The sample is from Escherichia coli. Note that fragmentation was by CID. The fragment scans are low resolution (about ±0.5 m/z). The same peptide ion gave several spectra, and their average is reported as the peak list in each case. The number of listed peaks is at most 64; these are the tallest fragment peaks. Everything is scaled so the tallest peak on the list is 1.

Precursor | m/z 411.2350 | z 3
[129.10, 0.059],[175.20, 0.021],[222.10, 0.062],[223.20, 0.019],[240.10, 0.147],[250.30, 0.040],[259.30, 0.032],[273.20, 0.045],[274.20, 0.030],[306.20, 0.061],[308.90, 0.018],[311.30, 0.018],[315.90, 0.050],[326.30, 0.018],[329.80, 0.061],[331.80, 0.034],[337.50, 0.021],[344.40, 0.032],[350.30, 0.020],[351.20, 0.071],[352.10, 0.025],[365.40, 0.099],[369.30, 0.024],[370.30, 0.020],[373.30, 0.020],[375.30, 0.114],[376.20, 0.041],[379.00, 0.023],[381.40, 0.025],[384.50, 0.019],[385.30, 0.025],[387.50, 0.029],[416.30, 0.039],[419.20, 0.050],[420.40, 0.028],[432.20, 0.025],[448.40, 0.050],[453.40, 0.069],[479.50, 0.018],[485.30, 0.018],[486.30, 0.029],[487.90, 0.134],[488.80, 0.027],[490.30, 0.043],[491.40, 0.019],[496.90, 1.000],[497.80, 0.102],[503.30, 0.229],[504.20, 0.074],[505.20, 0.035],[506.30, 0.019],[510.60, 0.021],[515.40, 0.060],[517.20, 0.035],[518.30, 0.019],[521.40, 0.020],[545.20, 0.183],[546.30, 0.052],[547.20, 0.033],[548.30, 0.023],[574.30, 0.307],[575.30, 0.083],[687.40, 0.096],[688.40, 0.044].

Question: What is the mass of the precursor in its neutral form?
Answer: 1230.683 Da, the result of (m/z minus 1.00728) times 3.

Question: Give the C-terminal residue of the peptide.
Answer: That is arginine (R).

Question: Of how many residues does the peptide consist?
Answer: Number of residues: 11.

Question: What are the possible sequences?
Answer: E(pyro)KPAHLAQSIR
Match probability: 0.99

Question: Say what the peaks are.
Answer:
mz,ion
222.10,b2-H2O
240.10,b2
273.20,b5²⁺
365.40,b7²⁺
375.30,y3
376.20,y3+i
487.90,y9-H2O²⁺
496.90,y9²⁺
503.30,y4
504.20,y4+i
545.20,b5
546.30,b5+i
574.30,y5
575.30,y5+i
687.40,y6
688.40,y6+i

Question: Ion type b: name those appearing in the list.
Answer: b2, b5 and b7.

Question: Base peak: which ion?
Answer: The annotation at m/z 496.90 is y9²⁺, which stands for the last 9 residues (PAHLAQSIR), charge 2+.

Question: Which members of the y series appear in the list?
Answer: y3, y4, y5, y6 and y9.